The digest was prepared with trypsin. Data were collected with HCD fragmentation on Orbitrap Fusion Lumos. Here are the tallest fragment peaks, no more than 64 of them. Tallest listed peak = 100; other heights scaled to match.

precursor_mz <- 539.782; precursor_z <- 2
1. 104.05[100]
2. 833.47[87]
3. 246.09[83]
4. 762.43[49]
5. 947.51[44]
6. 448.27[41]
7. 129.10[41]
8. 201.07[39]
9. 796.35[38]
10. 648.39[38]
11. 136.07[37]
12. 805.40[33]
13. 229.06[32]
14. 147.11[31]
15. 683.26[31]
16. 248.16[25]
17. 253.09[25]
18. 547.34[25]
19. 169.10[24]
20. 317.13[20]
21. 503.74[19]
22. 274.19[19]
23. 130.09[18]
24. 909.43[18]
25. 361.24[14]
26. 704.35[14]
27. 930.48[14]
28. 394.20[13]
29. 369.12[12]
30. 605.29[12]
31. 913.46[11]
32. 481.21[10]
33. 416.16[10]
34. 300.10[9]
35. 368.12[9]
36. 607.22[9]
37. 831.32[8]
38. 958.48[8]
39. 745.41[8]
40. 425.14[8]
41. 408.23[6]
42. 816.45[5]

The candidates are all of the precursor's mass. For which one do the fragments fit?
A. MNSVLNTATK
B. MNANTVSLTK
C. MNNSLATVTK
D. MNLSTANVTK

(B)

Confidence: confident
Labelled peaks: {"104.05": "immonium M", "833.47": "y8+", "246.09": "b2+", "762.43": "y7+", "947.51": "y9+", "448.27": "y4+", "129.10": "y1-H2O+", "648.39": "y6+", "229.06": "b2-NH3+", "147.11": "y1+", "248.16": "y2+", "547.34": "y5+", "317.13": "b3+", "130.09": "y1-NH3+", "361.24": "y3+", "930.48": "y9-NH3+", "300.10": "b3-NH3+", "745.41": "y7-NH3+", "408.23": "y8-H2O++", "816.45": "y8-NH3+"}
Probably mixed in: APILSDSSC(+57.02)K [z=2] - b2+ 169.10, y4+ 481.21, y6+ 683.26, y7+ 796.35, y8+ 909.43